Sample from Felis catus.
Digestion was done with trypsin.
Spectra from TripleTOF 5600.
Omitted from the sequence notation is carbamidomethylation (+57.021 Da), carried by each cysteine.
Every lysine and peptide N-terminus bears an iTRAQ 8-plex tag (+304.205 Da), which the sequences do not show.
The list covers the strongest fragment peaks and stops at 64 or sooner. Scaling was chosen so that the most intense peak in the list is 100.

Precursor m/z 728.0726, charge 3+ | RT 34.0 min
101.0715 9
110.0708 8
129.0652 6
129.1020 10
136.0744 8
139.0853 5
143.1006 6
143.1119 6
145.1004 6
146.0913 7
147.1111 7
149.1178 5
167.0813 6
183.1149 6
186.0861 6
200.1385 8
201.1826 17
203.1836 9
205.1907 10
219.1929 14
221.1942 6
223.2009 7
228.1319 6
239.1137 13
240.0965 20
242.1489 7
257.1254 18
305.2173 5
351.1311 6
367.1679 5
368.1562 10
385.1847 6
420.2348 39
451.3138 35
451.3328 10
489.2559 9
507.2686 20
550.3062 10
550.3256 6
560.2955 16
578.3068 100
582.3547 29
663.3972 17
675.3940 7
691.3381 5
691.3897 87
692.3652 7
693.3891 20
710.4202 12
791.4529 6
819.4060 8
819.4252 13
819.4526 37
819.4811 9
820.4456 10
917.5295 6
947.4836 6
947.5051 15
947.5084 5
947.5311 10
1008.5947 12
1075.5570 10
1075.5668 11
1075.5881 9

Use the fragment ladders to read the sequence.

Given a precursor m/z of 728.0726 and a charge of 3+, the neutral mass equals 2181.196 Da.

For the y series, read from the C-terminus and start from water plus a proton (19.018):
y1 451.3138: +432.2960 = K(+304.21)
y2 582.3547: +131.0409 = M
y3 710.4202: +128.0655 = Q
y(n) 1008.5947: +298.1745 = a gap (residues unknown)
What remains between the final y ion and the whole peptide (MH+)? 1173.61 = a gap (residues unknown)

b ions, from the N-terminus, starting at a proton (1.007):
b1 420.2348: +419.2275 = D with the terminal +304.21
b2 507.2686: +87.0338 = S
b3 578.3068: +71.0382 = A
b4 691.3897: +113.0829 = L/I
b5 819.4526: +128.0629 = Q
b6 947.5084: +128.0558 = Q
b7 1075.5668: +128.0584 = Q

Given the precursor mass, the b ion at 1075.5668 and the y ion at 1008.5947 break bonds that are 99.05 apart: V

Putting the steps together: DSALQQQV(298.1745 Da)QMK. This is not a full sequence. L = Leu or Ile.

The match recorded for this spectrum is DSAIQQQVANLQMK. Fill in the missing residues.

ANL weighs 298.164, for the gap of 298.1745.
Calculated mass 2181.204 Da; observed 2181.196 Da.

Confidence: 99%
Ion assignments: 101.0715 (Imm-Q), 186.0861 (int(AN)), 200.1385 (int(QV-CO)), 228.1319 (int(QV)), 242.1489 (int(IQ)), 257.1254 (int(QQ)), 385.1847 (int(QQQ)), 420.2348 (b(1)), 451.3138 (y(1)), 489.2559 (b(2)-H2O), 507.2686 (b(2)), 550.3062 (a(3)), 560.2955 (b(3)-H2O), 578.3068 (b(3)), 582.3547 (y(2)), 663.3972 (a(4)), 691.3897 (b(4)), 693.3891 (y(3)-NH3), 710.4202 (y(3)), 791.4529 (a(5)), 819.4526 (b(5)), 947.5084 (b(6)), 1008.5947 (y(6)), 1075.5668 (b(7))